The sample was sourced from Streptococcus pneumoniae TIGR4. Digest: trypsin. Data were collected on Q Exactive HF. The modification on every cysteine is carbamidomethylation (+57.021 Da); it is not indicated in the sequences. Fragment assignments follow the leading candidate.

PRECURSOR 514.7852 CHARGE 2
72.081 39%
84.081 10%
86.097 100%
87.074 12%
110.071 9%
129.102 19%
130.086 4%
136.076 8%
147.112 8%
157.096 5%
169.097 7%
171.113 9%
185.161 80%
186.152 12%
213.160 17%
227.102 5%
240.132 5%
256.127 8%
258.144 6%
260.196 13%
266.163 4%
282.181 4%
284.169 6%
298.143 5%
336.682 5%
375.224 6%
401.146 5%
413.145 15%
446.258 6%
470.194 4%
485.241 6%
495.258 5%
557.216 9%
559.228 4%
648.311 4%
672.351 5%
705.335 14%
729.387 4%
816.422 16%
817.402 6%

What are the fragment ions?
147.112 is y1, 260.196 is y2, 375.224 is y3, 446.258 is y4, 672.351 is y6, 336.682 is y6++, 729.387 is y7, 816.422 is y8, 213.160 is b2, 129.102 is y1-H2O, 130.086 is y1-NH3, 282.181 is b3-H2O, 185.161 is a2, 227.102 is int. PE, 298.143 is int. PEA, 72.081 is imm(V), 84.081 is imm(K-NH3), 86.097 is imm(L/I)

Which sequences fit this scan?
IVSGPEADIK
Estimated confidence: confident, 99%

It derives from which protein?
Large ribosomal subunit protein uL2 (rplB, Q97SV2), residues 116 to 125.

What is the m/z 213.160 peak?
The signal at m/z 213.160 corresponds to b2, namely the first 2 residues (IV), charge 1+.